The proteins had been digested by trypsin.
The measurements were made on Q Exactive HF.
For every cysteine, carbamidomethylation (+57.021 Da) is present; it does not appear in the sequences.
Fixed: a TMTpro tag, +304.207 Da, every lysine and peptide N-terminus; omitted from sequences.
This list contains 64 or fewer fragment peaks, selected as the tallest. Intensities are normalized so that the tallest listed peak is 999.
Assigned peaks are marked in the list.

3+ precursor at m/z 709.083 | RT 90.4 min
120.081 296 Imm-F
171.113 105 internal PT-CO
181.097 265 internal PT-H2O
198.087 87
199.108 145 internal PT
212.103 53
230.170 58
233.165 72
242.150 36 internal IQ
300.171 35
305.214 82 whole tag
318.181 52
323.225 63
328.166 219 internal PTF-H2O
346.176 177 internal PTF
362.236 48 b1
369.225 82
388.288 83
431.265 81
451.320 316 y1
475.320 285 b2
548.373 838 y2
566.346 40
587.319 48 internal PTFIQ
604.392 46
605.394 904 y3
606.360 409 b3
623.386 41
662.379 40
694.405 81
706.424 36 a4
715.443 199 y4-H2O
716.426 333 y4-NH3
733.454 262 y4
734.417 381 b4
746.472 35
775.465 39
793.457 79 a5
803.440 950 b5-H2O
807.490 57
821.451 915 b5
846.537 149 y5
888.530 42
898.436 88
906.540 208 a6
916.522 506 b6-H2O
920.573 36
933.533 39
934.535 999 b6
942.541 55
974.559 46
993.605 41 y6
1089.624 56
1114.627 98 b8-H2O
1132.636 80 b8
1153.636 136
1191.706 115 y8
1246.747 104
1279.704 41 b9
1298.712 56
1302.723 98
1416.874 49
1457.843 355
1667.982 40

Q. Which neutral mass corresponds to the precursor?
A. 2124.227 Da, which is the difference m/z − 1.00728 multiplied by 3.

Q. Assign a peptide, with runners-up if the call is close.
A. GLMQSLPTFIQGPK (prob. 0.99)

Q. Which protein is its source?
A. Complement C1q like 3 (C1ql3, A0ABK0LS50), residues 50 to 63.

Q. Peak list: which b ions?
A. b1, b2, b3, b4, b5, b6, b8 and b9.

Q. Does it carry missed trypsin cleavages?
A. Missed cleavages: none.